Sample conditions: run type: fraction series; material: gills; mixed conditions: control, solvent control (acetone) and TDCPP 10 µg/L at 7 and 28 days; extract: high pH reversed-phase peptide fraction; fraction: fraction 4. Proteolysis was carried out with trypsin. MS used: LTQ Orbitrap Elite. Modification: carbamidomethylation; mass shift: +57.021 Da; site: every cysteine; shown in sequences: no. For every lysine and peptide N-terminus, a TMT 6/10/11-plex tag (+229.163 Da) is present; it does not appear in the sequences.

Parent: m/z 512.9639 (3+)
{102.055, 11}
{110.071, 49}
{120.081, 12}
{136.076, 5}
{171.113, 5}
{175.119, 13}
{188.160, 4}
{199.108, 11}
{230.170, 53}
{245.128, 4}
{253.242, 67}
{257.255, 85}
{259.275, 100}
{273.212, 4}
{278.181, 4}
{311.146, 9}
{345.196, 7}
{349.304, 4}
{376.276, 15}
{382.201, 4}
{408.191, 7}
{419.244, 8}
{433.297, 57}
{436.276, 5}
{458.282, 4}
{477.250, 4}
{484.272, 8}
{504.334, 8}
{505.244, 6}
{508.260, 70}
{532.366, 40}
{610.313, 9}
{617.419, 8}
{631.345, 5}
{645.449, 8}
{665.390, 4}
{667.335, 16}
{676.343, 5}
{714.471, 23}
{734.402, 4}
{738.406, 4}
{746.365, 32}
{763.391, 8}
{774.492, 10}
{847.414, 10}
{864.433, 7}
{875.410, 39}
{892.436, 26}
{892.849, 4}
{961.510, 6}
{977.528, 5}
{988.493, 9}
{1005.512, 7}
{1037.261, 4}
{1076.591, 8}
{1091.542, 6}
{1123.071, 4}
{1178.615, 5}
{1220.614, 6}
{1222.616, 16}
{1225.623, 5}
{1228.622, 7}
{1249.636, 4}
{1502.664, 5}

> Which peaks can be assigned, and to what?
[(102.055, "E immonium"), (120.081, "F immonium"), (230.170, "intact tag"), (345.196, "b1"), (376.276, "y1"), (382.201, "b4²⁺"), (433.297, "y2"), (484.272, "b2-NH3"), (532.366, "y3"), (631.345, "b3-NH3"), (645.449, "y4"), (746.365, "b4-NH3"), (763.391, "b4"), (774.492, "y5"), (875.410, "b5-NH3"), (892.436, "b5"), (977.528, "a6"), (988.493, "b6-NH3"), (1005.512, "b6")]

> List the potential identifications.
DRFDEIVGK (almost certain)